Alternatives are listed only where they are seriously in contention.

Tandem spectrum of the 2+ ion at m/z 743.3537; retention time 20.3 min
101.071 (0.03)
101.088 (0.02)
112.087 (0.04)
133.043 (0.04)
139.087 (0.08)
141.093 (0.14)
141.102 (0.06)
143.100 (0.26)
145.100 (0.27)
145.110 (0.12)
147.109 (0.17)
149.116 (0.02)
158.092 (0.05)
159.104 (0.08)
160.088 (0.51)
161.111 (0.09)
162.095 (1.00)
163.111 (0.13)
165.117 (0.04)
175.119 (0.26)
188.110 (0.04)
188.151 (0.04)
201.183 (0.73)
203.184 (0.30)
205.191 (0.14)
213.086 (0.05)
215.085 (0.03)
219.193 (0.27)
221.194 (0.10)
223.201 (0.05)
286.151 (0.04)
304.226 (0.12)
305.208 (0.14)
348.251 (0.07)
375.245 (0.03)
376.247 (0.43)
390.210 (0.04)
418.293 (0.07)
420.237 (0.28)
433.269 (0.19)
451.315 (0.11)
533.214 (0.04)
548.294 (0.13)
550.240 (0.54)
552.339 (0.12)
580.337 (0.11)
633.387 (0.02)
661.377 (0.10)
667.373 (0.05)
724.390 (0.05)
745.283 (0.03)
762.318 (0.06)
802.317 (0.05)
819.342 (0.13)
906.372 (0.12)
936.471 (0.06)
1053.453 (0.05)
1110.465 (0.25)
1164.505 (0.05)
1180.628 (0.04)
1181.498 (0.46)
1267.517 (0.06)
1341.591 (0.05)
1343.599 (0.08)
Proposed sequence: (+304.21)-AGFSGPDC(+57.02)SQR (confidence 99%)
PTMs: an iTRAQ 8-plex tag on the N-terminus and carbamidomethylation on C8; Molecular formula: C54[13C]7H96N19[15N]O21S; Precursor mass error: -3.8 ppm; Matched intensity: 31%; Bonds covered: 8 of 10; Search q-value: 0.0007
Fragment ions: y1 at 175.119 | y3 at 390.210 | y4 at 550.240 | y6 at 762.318 | y7 at 819.342 | y8 at 906.372 | y9 at 1053.453 | y10 at 1110.465 | b1 at 376.247 | b2 at 433.269 | b3 at 580.337 | b4 at 667.373 | b5 at 724.390 | b7 at 936.471 | y1-17 at 158.092 | y2-17 at 286.151 | y4-17 at 533.214 | y6-17 at 745.283 | y7-17 at 802.317 | a1 at 348.251 | a3 at 552.339 | immonium Q at 101.071 | immonium R-17 at 112.087 | immonium C(cam) at 133.043

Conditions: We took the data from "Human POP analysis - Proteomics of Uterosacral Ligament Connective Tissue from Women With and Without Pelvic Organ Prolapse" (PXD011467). The sample under study is from Homo sapiens. Recorded for this sample: material: uterosacral ligament connective tissue. The digest was prepared with trypsin. MS instrument: Q Exactive.